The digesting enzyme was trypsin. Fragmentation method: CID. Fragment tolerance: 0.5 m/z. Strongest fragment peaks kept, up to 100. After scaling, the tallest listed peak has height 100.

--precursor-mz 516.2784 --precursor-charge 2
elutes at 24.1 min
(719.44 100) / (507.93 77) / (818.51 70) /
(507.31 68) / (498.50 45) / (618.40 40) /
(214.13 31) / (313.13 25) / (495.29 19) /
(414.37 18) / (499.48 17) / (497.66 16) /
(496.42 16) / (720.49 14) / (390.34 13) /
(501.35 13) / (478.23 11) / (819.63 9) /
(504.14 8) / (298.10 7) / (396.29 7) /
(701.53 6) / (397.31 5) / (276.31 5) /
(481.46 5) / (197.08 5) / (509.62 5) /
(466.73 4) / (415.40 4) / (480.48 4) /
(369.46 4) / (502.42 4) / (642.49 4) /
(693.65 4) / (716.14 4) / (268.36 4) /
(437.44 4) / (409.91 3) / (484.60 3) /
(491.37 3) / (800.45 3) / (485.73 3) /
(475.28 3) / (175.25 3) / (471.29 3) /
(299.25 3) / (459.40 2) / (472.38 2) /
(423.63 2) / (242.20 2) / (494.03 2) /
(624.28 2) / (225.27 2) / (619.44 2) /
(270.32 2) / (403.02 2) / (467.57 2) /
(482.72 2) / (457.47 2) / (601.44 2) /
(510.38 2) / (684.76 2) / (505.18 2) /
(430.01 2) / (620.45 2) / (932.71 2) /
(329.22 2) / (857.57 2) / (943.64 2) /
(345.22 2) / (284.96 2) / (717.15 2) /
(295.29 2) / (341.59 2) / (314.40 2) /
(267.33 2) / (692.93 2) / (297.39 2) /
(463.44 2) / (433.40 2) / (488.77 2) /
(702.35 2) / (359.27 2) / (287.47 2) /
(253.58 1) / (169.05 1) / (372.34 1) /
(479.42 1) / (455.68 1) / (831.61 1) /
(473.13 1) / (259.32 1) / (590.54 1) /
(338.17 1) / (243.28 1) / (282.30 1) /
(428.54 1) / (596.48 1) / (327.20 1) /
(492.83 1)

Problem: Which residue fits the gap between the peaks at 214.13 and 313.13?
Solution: Measured gap 99.00 versus residue mass 99.07: a match to valine (V).

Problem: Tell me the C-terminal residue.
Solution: R (arginine).

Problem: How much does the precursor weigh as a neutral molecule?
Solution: The value is 1030.542 Da, the product of (m/z − 1.00728) and 2.

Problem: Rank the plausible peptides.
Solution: VNVTVENTR (confidence 99%)

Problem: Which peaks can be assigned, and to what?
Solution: 175.25: y1+, 197.08: b2-NH3+, 214.13: b2+, 276.31: y2+, 313.13: b3+, 390.34: y3+, 396.29: b4-H2O+, 414.37: b4+, 415.40: b4+ M+1, 495.29: b5-H2O+, 501.35: y4-H2O+, 507.31: prec-H2O++, 601.44: y5-NH3+, 618.40: y5+, 619.44: y5+ M+1, 642.49: b6+, 719.44: y6+, 720.49: y6+ M+1, 800.45: y7-H2O+, 818.51: y7+, 819.63: y7+ M+1